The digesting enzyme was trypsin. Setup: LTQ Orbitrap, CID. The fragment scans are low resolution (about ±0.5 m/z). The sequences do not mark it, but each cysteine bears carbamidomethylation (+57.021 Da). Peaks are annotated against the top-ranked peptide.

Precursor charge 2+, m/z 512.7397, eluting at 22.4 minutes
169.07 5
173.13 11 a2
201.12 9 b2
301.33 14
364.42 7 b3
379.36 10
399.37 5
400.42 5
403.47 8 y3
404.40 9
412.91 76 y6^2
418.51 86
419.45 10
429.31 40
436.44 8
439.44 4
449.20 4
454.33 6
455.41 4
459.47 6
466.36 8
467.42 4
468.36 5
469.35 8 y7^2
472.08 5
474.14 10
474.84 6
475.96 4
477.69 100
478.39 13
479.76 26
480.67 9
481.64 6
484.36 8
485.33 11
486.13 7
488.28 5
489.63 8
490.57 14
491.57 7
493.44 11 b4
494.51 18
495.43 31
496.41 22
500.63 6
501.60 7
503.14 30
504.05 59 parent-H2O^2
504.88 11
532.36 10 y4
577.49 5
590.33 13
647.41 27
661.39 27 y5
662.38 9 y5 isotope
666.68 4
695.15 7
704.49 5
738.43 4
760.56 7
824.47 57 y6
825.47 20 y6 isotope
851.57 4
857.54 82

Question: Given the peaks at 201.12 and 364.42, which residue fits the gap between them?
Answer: Taking the difference yields 163.30, in agreement with tyrosine (Y), residue mass 163.06.

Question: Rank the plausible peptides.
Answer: SLYEENNR
Estimated confidence: secure

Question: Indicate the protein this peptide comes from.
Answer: GRIP and coiled-coil domain-containing protein 2 (Gcc2, Q8CHG3), residues 681 to 688.

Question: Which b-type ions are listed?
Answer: b2, b3 and b4.

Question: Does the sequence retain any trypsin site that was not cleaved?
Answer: No missed cleavages.

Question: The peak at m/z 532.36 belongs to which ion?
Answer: At m/z 532.36: y4, corresponding to the last 4 residues (ENNR), charge 1+.